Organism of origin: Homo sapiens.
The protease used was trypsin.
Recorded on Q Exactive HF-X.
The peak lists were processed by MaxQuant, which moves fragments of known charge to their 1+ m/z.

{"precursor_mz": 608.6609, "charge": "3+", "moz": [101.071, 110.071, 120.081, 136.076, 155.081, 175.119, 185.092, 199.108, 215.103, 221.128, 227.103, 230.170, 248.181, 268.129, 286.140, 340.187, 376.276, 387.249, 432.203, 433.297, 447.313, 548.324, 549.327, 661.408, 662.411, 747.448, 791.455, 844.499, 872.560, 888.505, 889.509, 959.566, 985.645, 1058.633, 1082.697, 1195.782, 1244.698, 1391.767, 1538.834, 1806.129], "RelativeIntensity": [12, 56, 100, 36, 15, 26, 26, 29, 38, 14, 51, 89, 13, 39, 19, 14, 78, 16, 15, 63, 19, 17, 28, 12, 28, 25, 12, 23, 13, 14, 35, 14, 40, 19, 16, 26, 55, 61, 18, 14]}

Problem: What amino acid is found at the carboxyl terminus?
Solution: Residue: arginine (R).

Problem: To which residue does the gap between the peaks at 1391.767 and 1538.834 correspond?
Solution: The spacing comes out at 147.067. That corresponds to phenylalanine (F), residue mass 147.068.

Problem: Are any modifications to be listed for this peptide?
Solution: Yes, it bears acetylation on the N-terminus, a TMT 6/10/11-plex tag on K10 and carbamidomethylation on C13.

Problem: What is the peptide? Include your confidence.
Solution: [+42.0106]-AATFFGEVVK[+229.1629]APC[+57.0215]R (confidence 99%)

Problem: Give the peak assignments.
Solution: 175.12 [y1]; 432.20 [y3]; 959.57 [y6]; 1058.63 [y7]; 1244.70 [y9]; 1391.77 [y10]; 1538.83 [y11]; 185.09 [b2]; 286.14 [b3]; 268.13 [b3-H2O]; 120.08 [immonium F]; 230.17 [cleaved tag]

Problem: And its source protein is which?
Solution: Proteasome assembly chaperone 1 (PSMG1, O95456), residues 2 to 15.

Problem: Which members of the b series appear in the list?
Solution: b2 and b3.